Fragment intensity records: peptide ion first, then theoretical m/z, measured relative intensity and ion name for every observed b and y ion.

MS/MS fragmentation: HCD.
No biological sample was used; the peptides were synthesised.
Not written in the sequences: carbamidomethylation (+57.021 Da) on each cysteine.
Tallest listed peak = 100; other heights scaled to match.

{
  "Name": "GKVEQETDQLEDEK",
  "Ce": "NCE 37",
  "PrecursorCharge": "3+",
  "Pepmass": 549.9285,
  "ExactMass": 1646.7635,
  "moz": [147.11, 186.12, 271.65, 276.16, 285.19, 317.16, 336.17, 386.70, 391.18, 414.23, 520.22, 542.29, 633.31, 671.34, 761.37, 772.38, 876.39, 887.41, 977.44, 1015.47],
  "abundance": [41, 58, 3, 92, 28, 3, 3, 2, 68, 28, 100, 24, 99, 32, 23, 10, 39, 25, 12, 11],
  "assignment": ["y1", "b2", "b5^2", "y2", "b3", "y5^2", "b6^2", "b7^2", "y3", "b4", "y4", "b5", "y5", "b6", "y6", "b7", "y7", "b8", "y8", "b9"]
}

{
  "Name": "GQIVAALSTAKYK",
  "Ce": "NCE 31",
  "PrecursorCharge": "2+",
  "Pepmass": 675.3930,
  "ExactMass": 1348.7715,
  "moz": [147.11, 186.09, 299.17, 310.18, 398.24, 405.74, 438.27, 469.28, 476.78, 509.31, 526.31, 540.31, 582.85, 610.36, 646.88, 653.40, 697.39, 810.47, 881.51, 952.55, 1051.61, 1164.70, 1203.67],
  "abundance": [17, 100, 63, 8, 13, 1, 8, 7, 4, 5, 11, 7, 14, 8, 2, 3, 24, 25, 40, 81, 52, 17, 2],
  "assignment": ["y1", "b2", "b3", "y2", "b4", "y7^2", "y3", "b5", "y9^2", "y4", "y10^2", "b6", "y11^2", "y5", "y12^2", "b7", "y6", "y7", "y8", "y9", "y10", "y11", "b12"]
}

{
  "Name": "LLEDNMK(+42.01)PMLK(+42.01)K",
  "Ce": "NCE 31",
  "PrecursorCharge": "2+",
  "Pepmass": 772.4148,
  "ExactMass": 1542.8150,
  "moz": [147.11, 227.18, 317.22, 356.22, 430.30, 471.24, 561.34, 658.40, 828.50, 886.43, 959.54, 1073.58, 1188.61, 1317.65],
  "abundance": [9, 23, 21, 2, 13, 5, 4, 100, 29, 2, 13, 11, 14, 19],
  "assignment": ["y1", "b2", "y2", "b3", "y3", "b4", "y4", "y5", "y6", "b7", "y7", "y8", "y9", "y10"]
}

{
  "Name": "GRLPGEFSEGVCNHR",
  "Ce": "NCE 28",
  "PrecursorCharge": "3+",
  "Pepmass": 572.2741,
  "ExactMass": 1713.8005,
  "moz": [175.12, 293.63, 305.67, 312.18, 327.21, 343.16, 371.67, 379.20, 422.72, 426.22, 436.20, 479.71, 481.29, 487.24, 515.75, 553.25, 565.29, 586.25, 610.33, 685.32, 694.80, 742.34, 751.35, 757.40, 844.43, 871.38, 958.42, 973.47, 1030.50, 1129.56],
  "abundance": [20, 20, 12, 12, 12, 12, 48, 16, 20, 24, 16, 28, 12, 8, 20, 16, 8, 100, 92, 20, 8, 96, 8, 48, 24, 44, 32, 20, 44, 8],
  "assignment": ["y1", "y4^2", "b6^2", "y2", "b3", "y5^2", "y6^2", "b7^2", "b8^2", "y3", "y7^2", "y8^2", "b5", "b9^2", "b10^2", "y9^2", "b11^2", "y4", "b6", "y5", "y12^2", "y6", "y13^2", "b7", "b8", "y7", "y8", "b9", "b10", "b11"]
}

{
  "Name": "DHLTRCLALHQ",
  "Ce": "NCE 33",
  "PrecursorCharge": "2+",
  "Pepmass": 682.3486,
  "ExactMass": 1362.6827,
  "moz": [147.08, 253.09, 284.14, 366.18, 392.18, 397.22, 448.72, 467.22, 468.26, 484.24, 540.78, 556.31, 609.31, 623.33, 624.84, 741.37, 783.36, 896.44, 897.47, 967.48, 998.52, 1080.56, 1111.60, 1217.62],
  "abundance": [69, 45, 100, 12, 4, 11, 17, 3, 7, 51, 15, 3, 26, 5, 34, 2, 3, 8, 5, 30, 9, 79, 8, 5],
  "assignment": ["y1", "b2", "y2", "b3", "b6^2", "y3", "b7^2", "b4", "y4", "b8^2", "b9^2", "y9^2", "b10^2", "b5", "y10^2", "y6", "b6", "b7", "y7", "b8", "y8", "b9", "y9", "b10"]
}

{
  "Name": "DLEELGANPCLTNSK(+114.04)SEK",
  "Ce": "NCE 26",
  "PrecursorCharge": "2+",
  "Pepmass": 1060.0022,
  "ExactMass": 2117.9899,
  "moz": [229.12, 276.16, 358.16, 363.19, 487.20, 600.29, 605.33, 639.31, 657.31, 692.36, 696.33, 728.35, 731.85, 760.36, 806.40, 816.90, 842.39, 881.43, 907.45, 939.44, 945.95, 1002.49, 1020.53, 1099.47, 1180.56, 1212.56, 1277.62, 1313.60, 1391.66, 1462.70, 1519.72, 1632.80],
  "abundance": [6, 1, 10, 5, 29, 16, 4, 7, 13, 8, 3, 23, 1, 7, 10, 16, 16, 9, 19, 1, 8, 4, 7, 2, 5, 2, 100, 2, 30, 10, 26, 4],
  "assignment": ["b2", "y2", "b3", "y3", "b4", "b5", "y4", "y10^2", "b6", "y5", "y11^2", "b7", "y12^2", "y13^2", "y6", "y14^2", "b8", "y15^2", "y7", "b9", "y16^2", "y17^2", "y8", "b10", "y9", "b11", "y10", "b12", "y11", "y12", "y13", "y14"]
}

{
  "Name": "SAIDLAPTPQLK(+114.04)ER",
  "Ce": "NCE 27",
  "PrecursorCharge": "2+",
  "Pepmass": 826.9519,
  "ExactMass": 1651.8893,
  "moz": [159.08, 175.12, 272.16, 304.16, 387.19, 500.27, 541.80, 546.30, 571.31, 577.32, 659.38, 884.49, 985.54, 1082.60, 1153.63, 1266.72, 1381.74],
  "abundance": [1, 1, 2, 2, 14, 8, 8, 1, 9, 6, 2, 11, 2, 100, 22, 2, 3],
  "assignment": ["b2", "y1", "b3", "y2", "b4", "b5", "y8^2", "y3", "b6", "y9^2", "y4", "y6", "y7", "y8", "y9", "y10", "y11"]
}

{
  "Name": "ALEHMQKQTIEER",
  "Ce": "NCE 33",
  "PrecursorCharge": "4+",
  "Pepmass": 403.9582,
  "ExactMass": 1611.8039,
  "moz": [175.12, 185.13, 226.12, 273.65, 304.16, 388.20, 433.20, 433.89, 451.23, 452.25, 476.90, 483.74, 514.60, 534.27, 546.29, 581.80, 647.34, 650.33, 710.33, 714.85, 775.39, 903.49, 1031.55, 1162.59],
  "abundance": [37, 13, 2, 2, 55, 3, 100, 14, 5, 7, 3, 2, 4, 3, 38, 11, 63, 11, 4, 2, 19, 8, 4, 2],
  "assignment": ["y1", "b2", "b4^2", "y4^2", "y2", "y6^2", "y3", "y10^3", "b4", "y7^2", "y11^3", "b8^2", "y12^3", "b9^2", "y4", "y9^2", "y5", "y10^2", "b6", "y11^2", "y6", "y7", "y8", "y9"]
}

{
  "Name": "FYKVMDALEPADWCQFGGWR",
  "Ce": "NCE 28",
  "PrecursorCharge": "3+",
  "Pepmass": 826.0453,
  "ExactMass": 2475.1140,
  "moz": [175.12, 311.14, 361.20, 418.22, 428.21, 439.23, 455.70, 475.24, 484.75, 538.30, 548.74, 549.27, 622.31, 669.34, 690.30, 750.37, 754.82, 784.37, 855.41, 910.40, 968.49, 1096.48, 1097.53, 1211.51, 1265.62, 1282.54, 1379.59],
  "abundance": [6, 1, 3, 7, 3, 1, 5, 22, 2, 5, 4, 5, 21, 4, 100, 24, 2, 7, 19, 33, 19, 18, 35, 19, 1, 8, 30],
  "assignment": ["y1", "b2", "y2", "y3", "b7^2", "b3", "y7^2", "y4", "b8^2", "b4", "y8^2", "b9^2", "y5", "b5", "y11^2", "y6", "y12^2", "b6", "b7", "y7", "b8", "y8", "b9", "y9", "b11", "y10", "y11"]
}